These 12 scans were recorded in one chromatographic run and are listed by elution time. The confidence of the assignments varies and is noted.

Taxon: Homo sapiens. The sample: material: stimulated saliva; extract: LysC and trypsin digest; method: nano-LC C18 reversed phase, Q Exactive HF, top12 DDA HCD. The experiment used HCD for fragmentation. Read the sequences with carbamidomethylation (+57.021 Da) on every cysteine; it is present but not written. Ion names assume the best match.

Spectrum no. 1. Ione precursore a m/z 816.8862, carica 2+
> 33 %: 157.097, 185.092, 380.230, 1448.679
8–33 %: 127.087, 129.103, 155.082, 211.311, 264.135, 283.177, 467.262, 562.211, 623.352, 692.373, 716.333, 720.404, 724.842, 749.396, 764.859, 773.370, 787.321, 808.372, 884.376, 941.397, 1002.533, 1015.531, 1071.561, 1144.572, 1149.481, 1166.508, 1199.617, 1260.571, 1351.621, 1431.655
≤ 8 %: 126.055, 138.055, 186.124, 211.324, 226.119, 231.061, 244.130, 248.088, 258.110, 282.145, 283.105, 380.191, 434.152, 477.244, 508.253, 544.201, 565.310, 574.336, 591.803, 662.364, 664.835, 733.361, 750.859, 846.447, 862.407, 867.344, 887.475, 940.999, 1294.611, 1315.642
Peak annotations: 248.088 y2 +N[+0.9840]N | 434.152 y4 +EG | 562.211 y5 +Q | 787.321 y7 +PQ | 884.376 y8 +P | 941.397 y9 +G | 1166.508 y11 +PQ | 1294.611 y12 +K | 1351.621 y13 +G | 1448.679 y14 +P | 724.842 y14^2 | 773.370 y15^2 +P | 185.092 b2 +SP | 282.145 b3 +P | 467.262 b5 +GK | 692.373 b7 +PQ | 749.396 b8 +G | 846.447 b9 +P | 1071.561 b11 +PQ | 1199.617 b12 +Q | 664.835 b13^2 +E | 750.859 b15^2 +GN[+0.9840] | 231.061 y2-NH3 | 544.201 y5-H2O | 867.344 y8-NH3 | 1149.481 y11-NH3 | 1431.655 y14-NH3 | 716.333 y14-NH3^2 | 764.859 y15-NH3^2 | 264.135 b3-H2O | 591.803 b12-NH3^2 | 157.097 a2 | 808.372 precursor-NH3^2 | 127.087 PG-CO internal | 155.082 PG internal | 186.124 GK internal | 226.119 PQ internal | 258.110 QE internal | 283.177 PGK internal | 380.191 PQGP internal | 380.230 PPGK internal | 477.244 PQGPP internal | 565.310 PGKPQG internal
Peptide: SPPGKPQGPPQQEGN[+0.9840]N [0.90] / SPPGKPQGPPQQEGNN[+0.9840] [0.10]
Too few site-determining ions to place the modification firmly.
Modified residues: deamidation on N15
Elemental formula: C68H105N21O26

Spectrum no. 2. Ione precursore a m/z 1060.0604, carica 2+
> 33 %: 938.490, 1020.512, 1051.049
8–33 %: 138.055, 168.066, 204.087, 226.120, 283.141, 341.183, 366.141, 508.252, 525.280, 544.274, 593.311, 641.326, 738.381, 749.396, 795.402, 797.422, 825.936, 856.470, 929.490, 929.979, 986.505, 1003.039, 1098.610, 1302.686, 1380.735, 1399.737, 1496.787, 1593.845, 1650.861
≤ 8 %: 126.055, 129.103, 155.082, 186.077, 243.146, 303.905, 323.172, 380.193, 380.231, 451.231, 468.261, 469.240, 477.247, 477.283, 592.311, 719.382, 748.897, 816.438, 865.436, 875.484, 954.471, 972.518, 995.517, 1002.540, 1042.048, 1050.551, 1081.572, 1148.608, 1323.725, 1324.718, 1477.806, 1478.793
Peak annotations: 544.274 y5 | 641.326 y6 +P | 738.381 y7 +P | 795.402 y8 +G | 1020.512 y10 +PQ | 1148.608 y11 +K | 1302.686 y13 +PG | 1399.737 y14 +P | 1496.787 y15 +P | 748.897 y15^2 | 1593.845 y16 +P | 797.422 y16^2 | 1650.861 y17 +G | 825.936 y17^2 | 938.490 y19^2 +PQ | 1002.540 y20^2 +K | 243.146 b2 +NK | 468.261 b4 +PQ | 525.280 b5 +G | 719.382 b7 +PP | 816.438 b8 +P | 1098.610 b11 +PGK | 1323.725 b13 +PQ | 1380.735 b14 +G | 1477.806 b15 +P | 986.505 b20^2 | 129.103 y1-H2O | 1478.793 y15-H2O | 929.490 y19-H2O^2 | 929.979 y19-NH3^2 | 226.120 b2-NH3 | 323.172 b3-NH3 | 451.231 b4-NH3 | 508.252 b5-NH3 | 477.247 b10-NH3^2 | 1081.572 b11-NH3 | 1050.551 precursor-H2O^2 | 1051.049 precursor-NH3^2 | 155.082 GP internal | 283.141 PQG internal | 380.193 PQGP internal | 380.231 PPGK internal | 477.283 PPPGK internal | 749.396 y15^2 iso1 | 1003.039 y20^2 iso1 | 1324.718 b13 iso1
Peptide: NKPQGPPPPGKPQGPPPQGDK via the M+1 peak [0.90]
Modified residues: none
Elemental formula: C94H148N28O28

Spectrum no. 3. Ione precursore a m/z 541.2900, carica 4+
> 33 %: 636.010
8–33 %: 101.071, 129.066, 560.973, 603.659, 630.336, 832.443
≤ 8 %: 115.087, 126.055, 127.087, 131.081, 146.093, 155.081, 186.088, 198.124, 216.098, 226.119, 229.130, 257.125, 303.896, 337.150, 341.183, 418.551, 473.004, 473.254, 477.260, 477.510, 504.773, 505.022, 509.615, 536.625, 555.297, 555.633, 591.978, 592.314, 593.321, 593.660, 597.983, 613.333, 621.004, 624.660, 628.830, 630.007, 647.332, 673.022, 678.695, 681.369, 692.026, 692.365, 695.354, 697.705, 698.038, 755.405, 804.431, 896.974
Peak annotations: 341.183 y3 +PPQ | 681.369 y6 +PSR | 477.260 y13^3 | 509.615 y14^3 +P | 560.973 y16^3 +GP | 603.659 y17^3 +Q | 636.010 y18^3 +P | 678.695 y19^3 +Q | 697.705 y20^3 +G | 129.066 b2 +AG | 257.125 b3 +Q | 226.119 y2-H2O | 628.830 y12-NH3^2 | 755.405 y14-NH3^2 | 832.443 y16-NH3^2 | 337.150 b4-NH3 | 101.071 a2 | 229.130 a3 | 127.087 GP-CO internal | 155.081 GP internal | 186.088 GQ internal | 698.038 y20^3 iso1
Peptide: AGQPQGPPRPPQGGRPSRPPQ [0.90]
Modified residues: none
Elemental formula: C92H148N34O27

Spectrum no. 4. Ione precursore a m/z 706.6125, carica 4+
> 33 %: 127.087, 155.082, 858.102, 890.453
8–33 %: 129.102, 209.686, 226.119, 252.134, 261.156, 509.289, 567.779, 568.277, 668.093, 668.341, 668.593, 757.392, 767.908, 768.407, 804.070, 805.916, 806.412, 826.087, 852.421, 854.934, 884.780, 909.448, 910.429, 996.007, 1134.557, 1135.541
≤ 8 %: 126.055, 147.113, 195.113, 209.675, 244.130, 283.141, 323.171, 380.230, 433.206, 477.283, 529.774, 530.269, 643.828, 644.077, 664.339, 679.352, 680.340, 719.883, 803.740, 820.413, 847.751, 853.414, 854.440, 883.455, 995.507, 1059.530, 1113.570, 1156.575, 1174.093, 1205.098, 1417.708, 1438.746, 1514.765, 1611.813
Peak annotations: 147.113 y1 +K | 261.156 y2 +N | 433.206 y4 +GD | 852.421 y8 | 909.448 y9 +G | 1135.541 y11 +PQ[+0.9840] | 568.277 y11^2 | 1417.708 y14 +PGK | 1514.765 y15 +P | 1611.813 y16 +P | 806.412 y16^2 | 854.934 y17^2 +P | 883.455 y18^2 +G | 996.007 y20^2 +PQ | 664.339 y20^3 | 1174.093 y24^2 | 858.102 y26^3 +PQ | 643.828 y26^4 | 890.453 y27^3 +P | 668.093 y27^4 | 155.082 b2 +GP | 252.134 b3 +P | 529.774 b11^2 | 129.102 y1-H2O | 244.130 y2-NH3 | 127.087 a2 | 195.113 PP internal | 226.119 PQ internal | 283.141 PQG internal | 323.171 PPQ internal | 380.230 PPGK internal | 477.283 PPPGK internal | 644.077 y26^4 iso1 | 668.341 y27^4 iso1 | 668.593 y27^4 iso2
Peptide: GPPPQGGNKPQGPPPPGKPQ[+0.9840]GPPPQGDNK [0.65] / GPPPQGGNKPQGPPPPGKPQGPPPQ[+0.9840]GDNK [0.30]
Too few site-determining ions to place the modification firmly.

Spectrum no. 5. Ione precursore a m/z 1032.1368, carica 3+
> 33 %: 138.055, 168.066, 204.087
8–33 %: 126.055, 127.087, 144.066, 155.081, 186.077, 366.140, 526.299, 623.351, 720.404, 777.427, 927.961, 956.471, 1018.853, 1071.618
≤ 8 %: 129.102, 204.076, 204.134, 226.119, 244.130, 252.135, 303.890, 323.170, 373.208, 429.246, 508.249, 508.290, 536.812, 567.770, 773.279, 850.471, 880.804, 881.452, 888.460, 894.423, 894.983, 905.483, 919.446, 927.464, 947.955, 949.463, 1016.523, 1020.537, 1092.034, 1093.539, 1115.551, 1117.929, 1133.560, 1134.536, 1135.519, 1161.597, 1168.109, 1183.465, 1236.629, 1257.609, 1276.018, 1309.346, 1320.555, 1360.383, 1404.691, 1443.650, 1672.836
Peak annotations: 204.134 y2 +GK | 429.246 y4 +PQ | 526.299 y5 +P | 623.351 y6 +P | 720.404 y7 +P | 777.427 y8 +G | 905.483 y9 +Q | 1161.597 y11 +QQ | 1404.691 y14 +GGQ[+0.9840] | 927.961 y18^2 | 956.471 y19^2 +G | 773.279 b8 | 1183.465 b12 | 129.102 y1-H2O | 888.460 y9-NH3 | 1016.523 y10-NH3 | 919.446 y18-NH3^2 | 947.955 y19-NH3^2 | 252.135 GPP internal | 323.170 PPQ internal | 508.249 PQQGP internal
Peptide: AGDGNQDDGPQQGPPQQGGQ[+0.9840]QQQGPPPPQGK [0.70] / something else [0.30]

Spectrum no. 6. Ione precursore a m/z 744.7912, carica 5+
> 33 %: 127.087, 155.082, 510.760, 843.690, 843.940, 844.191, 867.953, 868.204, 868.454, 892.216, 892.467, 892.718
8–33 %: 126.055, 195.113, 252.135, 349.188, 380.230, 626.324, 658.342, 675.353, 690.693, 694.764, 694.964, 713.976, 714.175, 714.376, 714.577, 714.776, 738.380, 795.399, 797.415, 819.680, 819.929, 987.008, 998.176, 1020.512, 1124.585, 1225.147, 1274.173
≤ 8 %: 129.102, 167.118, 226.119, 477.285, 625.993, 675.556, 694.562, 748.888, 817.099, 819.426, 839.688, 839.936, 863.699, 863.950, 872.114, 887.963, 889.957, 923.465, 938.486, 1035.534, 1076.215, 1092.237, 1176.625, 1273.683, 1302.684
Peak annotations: 738.380 y7 | 795.399 y8 +G | 923.465 y9 +Q | 1020.512 y10 +P | 510.760 y10^2 | 1302.684 y13 +PGK | 748.888 y15^2 +PP | 797.415 y16^2 +P | 889.957 y18^2 +QG | 938.486 y19^2 +P | 625.993 y19^3 | 998.176 y30^3 | 1092.237 y33^3 +PGK | 1124.585 y34^3 +P | 694.562 y35^5 +P | 713.976 y36^5 +P | 155.082 b2 +GP | 252.135 b3 +P | 349.188 b4 +P | 1035.534 b21^2 | 690.693 b21^3 | 129.102 y1-H2O | 658.342 b14-NH3^2 | 127.087 a2 | 380.230 PPGK internal | 477.285 PPPGK internal | 626.324 y19^3 iso1 | 694.764 y35^5 iso1 | 694.964 y35^5 iso2 | 714.175 y36^5 iso1 | 714.376 y36^5 iso2 | 714.577 y36^5 iso3
Peptide: GPPPPPGKPQGPPQQGGNRPQGPPPPGKPQGPPPQGDK [0.90]
Modified residues: none
Elemental formula: C165H255N51O48

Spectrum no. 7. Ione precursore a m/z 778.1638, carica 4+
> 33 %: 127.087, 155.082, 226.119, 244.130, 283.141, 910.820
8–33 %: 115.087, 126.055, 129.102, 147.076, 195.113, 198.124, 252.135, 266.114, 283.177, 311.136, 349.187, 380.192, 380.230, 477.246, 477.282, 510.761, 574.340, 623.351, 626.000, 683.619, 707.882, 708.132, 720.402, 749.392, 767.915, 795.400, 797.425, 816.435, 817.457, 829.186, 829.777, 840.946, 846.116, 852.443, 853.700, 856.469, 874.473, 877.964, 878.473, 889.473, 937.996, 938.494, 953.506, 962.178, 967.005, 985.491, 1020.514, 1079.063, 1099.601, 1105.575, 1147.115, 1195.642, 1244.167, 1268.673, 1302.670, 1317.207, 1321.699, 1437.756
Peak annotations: 147.076 y1 +Q | 244.130 y2 +P | 623.351 y6 | 720.402 y7 +P | 817.457 y8 +P | 874.473 y9 +G | 1099.601 y11 +PQ | 840.946 y17^2 | 889.473 y18^2 +P | 937.996 y19^2 +P | 1079.063 y22^2 +PQG | 1268.673 y26^2 | 846.116 y26^3 | 1317.207 y27^2 +P | 878.473 y27^3 | 910.820 y28^3 +P | 962.178 y30^3 +GP | 226.119 b2 +PQ | 283.141 b3 +G | 380.192 b4 +P | 477.246 b5 +P | 953.506 b10 | 1147.115 b24^2 | 1195.642 b25^2 +P | 797.425 b25^3 | 1244.167 b26^2 +P | 829.777 b26^3 | 266.114 b3-NH3 | 198.124 a2 | 127.087 GP-CO internal | 155.082 GP internal | 195.113 PP internal | 252.135 GPP internal | 283.177 PGK internal | 349.187 GPPP internal | 380.230 PPGK internal | 477.282 PPPGK internal | 574.340 PPPPGK internal | 938.494 y19^2 iso1
Peptide: PQGPPPPPGKPQGPPPQGGNKPQGPPPPGKPQ [0.99]
Modified residues: none
Elemental formula: C141H217N41O39

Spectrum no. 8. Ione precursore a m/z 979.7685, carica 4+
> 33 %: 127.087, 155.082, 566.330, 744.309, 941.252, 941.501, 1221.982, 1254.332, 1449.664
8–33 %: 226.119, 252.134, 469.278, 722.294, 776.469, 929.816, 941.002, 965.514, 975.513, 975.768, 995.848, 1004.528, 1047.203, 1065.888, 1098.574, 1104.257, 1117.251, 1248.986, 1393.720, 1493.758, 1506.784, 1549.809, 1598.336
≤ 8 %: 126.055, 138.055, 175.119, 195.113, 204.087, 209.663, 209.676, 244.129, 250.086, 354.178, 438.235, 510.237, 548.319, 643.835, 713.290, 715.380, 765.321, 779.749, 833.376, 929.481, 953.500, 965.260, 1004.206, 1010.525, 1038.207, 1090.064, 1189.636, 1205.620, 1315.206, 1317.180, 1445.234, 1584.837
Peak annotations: 469.278 y5 | 566.330 y6 +P | 776.469 y8 +PL | 1315.206 y27^2 | 1004.206 y30^3 +PQR | 1189.636 y35^3 | 1221.982 y36^3 +P | 1254.332 y37^3 +P | 941.002 y37^4 | 965.260 y38^4 +P | 155.082 b2 +GP | 252.134 b3 +P | 643.835 b12^2 | 1393.720 b28^2 | 929.481 b28^3 | 1047.203 b31^3 +PQQ | 1117.251 b33^3 +PL | 127.087 a2 | 195.113 PP internal | 226.119 PQ internal | 354.178 PQQ internal | 929.816 b28^3 iso1 | 941.252 y37^4 iso1 | 941.501 y37^4 iso2 | 965.514 y38^4 iso1
Peptide: GPPPQEGNKPQRPPPPGRPQGPPPPGGNPQQPLPPPAGK via the M+1 peak [0.55] / GPPPQEGNKPQRPPPPGRPQGPPPPGGNPQ[+0.9840]QPLPPPAGK [0.15] / GPPPQEGNKPQRPPPPGRPQGPPPPGGNPQQ[+0.9840]PLPPPAGK [0.10] / something else [0.20]

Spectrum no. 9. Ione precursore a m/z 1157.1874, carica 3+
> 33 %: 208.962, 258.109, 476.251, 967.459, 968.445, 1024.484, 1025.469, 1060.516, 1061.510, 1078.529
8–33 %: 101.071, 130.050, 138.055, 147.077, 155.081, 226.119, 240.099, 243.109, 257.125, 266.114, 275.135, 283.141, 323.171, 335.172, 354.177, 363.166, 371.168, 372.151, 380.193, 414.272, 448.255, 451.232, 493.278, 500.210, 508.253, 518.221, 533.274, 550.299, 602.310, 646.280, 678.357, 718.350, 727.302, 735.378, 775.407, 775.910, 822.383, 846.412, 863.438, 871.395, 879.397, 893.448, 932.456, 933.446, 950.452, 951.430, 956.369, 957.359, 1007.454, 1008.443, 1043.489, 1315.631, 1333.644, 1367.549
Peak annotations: 147.077 y1 +Q | 275.135 y2 +Q | 518.221 y5 +GGQ[+0.9840] | 646.280 y6 +Q | 871.395 y8 +PQ | 968.445 y9 +P | 1025.469 y10 +G | 283.141 b3 +QGP | 380.193 b4 +P | 493.278 b5 +L | 550.299 b6 +G | 735.378 b8 +GQ | 863.438 b9 +Q | 1078.529 b11 +SQ | 1333.644 b14 +PSA | 130.050 y1-NH3 | 257.125 y2-H2O | 258.109 y2-NH3 | 1008.443 y10-NH3 | 266.114 b3-NH3 | 363.166 b4-NH3 | 476.251 b5-NH3 | 533.274 b6-NH3 | 718.350 b8-NH3 | 846.412 b9-NH3 | 932.456 b10-H2O | 933.446 b10-NH3 | 1060.516 b11-H2O | 1061.510 b11-NH3 | 1315.631 b14-H2O | 101.071 a1 | 155.081 GP internal | 226.119 QP internal | 243.109 NQ internal | 323.171 PPQ internal | 354.177 PQQ internal | 371.168 GGQQ internal | 372.151 QGGQ[+0.9840] internal | 451.232 PPQQ internal | 508.253 PQQGP internal
Peptide: QGPPLGGQQSQPSAGDGNQDDGPQQGPPQQGGQ[+0.9840]QQ [0.85] / something else [0.15]
Modified residues: deamidation on Q33
Elemental formula: C139H213N47O58

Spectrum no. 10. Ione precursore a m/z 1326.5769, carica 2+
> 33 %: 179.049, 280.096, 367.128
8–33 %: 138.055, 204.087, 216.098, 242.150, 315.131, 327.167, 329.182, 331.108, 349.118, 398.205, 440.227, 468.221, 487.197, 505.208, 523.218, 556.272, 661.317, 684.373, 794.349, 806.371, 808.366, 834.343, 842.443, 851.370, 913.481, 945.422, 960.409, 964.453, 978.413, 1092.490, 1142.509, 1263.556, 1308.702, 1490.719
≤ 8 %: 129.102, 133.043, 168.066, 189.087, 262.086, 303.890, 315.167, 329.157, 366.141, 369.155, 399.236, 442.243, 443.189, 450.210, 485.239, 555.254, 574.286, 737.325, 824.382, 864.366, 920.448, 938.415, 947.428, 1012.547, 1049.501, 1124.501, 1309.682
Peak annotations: 179.049 y1 +C | 280.096 y2 +T | 367.128 y3 +S | 523.218 y5 +GV | 737.325 y7 +GR[+0.9840] | 794.349 y8 +G | 851.370 y9 +G | 964.453 y10 +L | 242.150 b2 +LQ | 329.182 b3 +S | 574.286 b6 +SSA | 661.317 b7 +S | 824.382 b8 +Y | 938.415 b10 +GG | 1142.509 b12 +GF | 262.086 y2-H2O | 349.118 y3-H2O | 505.208 y5-H2O | 834.343 y9-NH3 | 947.428 y10-NH3 | 398.205 b4-H2O | 485.239 b5-H2O | 556.272 b6-H2O | 806.371 b8-H2O | 864.366 b9-NH3 | 978.413 b11-NH3 | 1124.501 b12-H2O | 189.087 ST internal | 216.098 QS internal | 329.157 GGGR[+0.9840] internal | 133.043 immonium C(cam)
Peptide: LQSSSASYGGGFGGGSCQLGGGR[+0.9840]GVSTC [0.99]
Modified residues: citrullination on R23
Elemental formula: C106H166N34O42S2

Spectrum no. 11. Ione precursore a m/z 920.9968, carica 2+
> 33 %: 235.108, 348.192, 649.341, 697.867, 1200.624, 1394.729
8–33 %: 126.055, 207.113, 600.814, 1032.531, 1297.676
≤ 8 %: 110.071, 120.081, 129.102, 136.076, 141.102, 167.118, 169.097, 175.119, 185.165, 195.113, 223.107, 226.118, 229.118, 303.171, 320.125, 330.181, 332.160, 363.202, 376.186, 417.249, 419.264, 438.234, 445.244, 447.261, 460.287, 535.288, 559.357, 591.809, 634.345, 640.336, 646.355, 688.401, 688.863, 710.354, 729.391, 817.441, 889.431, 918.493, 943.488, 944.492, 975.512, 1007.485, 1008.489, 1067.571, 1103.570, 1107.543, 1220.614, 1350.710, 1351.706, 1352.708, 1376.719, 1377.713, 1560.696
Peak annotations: 175.119 y1 +R | 460.287 y4 +ATI | 559.357 y5 +V | 688.401 y6 +E | 817.441 y7 +E | 918.493 y8 +T | 975.512 y9 +G | 1032.531 y10 +G | 1103.570 y11 +A | 1200.624 y12 +P | 600.814 y12^2 | 1297.676 y13 +P | 649.341 y13^2 | 1394.729 y14 +P | 697.867 y14^2 | 235.108 b2 +SF | 348.192 b3 +L | 447.261 b4 +V | 591.809 y12-H2O^2 | 640.336 y13-H2O^2 | 1376.719 y14-H2O | 1377.713 y14-NH3 | 688.863 y14-H2O^2 | 330.181 b3-H2O | 207.113 a2 | 419.264 a4 | 141.102 PA-CO internal | 167.118 PP-CO internal | 169.097 PA internal | 195.113 PP internal | 226.118 PAG internal | 229.118 EV internal | 363.202 PPPA internal | 120.081 immonium F
Peptide: SFLVPPPAGGTEEVATIR [0.99]
Modified residues: none
Elemental formula: C83H133N21O26

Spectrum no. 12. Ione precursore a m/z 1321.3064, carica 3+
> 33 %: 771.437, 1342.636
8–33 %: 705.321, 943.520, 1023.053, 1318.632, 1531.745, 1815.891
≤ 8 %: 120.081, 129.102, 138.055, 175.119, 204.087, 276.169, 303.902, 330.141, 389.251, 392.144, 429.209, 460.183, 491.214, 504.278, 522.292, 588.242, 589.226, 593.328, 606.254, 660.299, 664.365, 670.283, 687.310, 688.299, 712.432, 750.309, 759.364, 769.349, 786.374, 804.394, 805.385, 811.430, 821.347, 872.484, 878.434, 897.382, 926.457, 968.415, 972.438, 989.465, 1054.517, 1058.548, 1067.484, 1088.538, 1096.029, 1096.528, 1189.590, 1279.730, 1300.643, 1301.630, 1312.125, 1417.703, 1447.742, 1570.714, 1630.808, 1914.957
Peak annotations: 175.119 y1 +R | 276.169 y2 +T | 389.251 y3 +L | 504.278 y4 +D | 771.437 y7 +PGI | 872.484 y8 +T | 943.520 y9 +A | 1058.548 y10 +D | 1189.590 y11 +M | 1318.632 y12 +E | 1417.703 y13 +V | 1531.745 y14 +N | 1630.808 y15 +V | 1815.891 y17 +GQ | 1914.957 y18 +V | 330.141 SNQ internal | 429.209 SNQV internal | 120.081 immonium F
Peptide: [+42.0106]-M[+15.9949]KKNHEEEMKEFSNQVVGQVNVEMDATPGIDLTR [0.55] / [+42.0106]-MKKNHEEEM[+15.9949]KEFSNQVVGQVNVEMDATPGIDLTR [0.30]
Too few site-determining ions to place the modification firmly.